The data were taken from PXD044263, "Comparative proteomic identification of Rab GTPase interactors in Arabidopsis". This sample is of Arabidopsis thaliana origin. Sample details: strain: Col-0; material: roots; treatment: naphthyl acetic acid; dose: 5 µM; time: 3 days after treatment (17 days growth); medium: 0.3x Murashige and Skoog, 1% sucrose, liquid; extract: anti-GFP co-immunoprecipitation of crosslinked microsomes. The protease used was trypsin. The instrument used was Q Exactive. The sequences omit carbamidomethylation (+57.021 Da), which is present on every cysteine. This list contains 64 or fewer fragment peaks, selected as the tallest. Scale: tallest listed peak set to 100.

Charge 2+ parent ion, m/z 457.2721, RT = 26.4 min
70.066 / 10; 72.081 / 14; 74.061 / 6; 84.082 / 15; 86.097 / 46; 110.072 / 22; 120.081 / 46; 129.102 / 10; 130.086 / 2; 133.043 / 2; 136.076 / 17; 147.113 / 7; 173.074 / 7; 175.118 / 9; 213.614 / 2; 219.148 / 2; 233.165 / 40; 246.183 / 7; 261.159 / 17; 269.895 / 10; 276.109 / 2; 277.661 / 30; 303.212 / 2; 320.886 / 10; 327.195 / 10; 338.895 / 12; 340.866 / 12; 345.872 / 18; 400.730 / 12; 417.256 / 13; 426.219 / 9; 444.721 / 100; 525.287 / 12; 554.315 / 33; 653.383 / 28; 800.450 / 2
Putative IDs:
1. LFVHNRK, probability 0.99
Mods: none
Molecular formula: C42H68N14O9
Precursor error: +0.3 ppm
Intensity explained: 59%
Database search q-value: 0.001
Neutral mass: 912.530 Da
Annotated peaks: 147.113 [y1]; 303.212 [y2]; 417.256 [y3]; 554.315 [y4]; 277.661 [y4++]; 653.383 [y5]; 327.195 [y5++]; 800.450 [y6]; 400.730 [y6++]; 261.159 [b2]; 129.102 [y1-H2O]; 130.086 [y1-NH3]; 233.165 [a2]; 72.081 [V immonium]; 84.082 [K-NH3 immonium]; 86.097 [L/I immonium]; 110.072 [H immonium]; 120.081 [F immonium]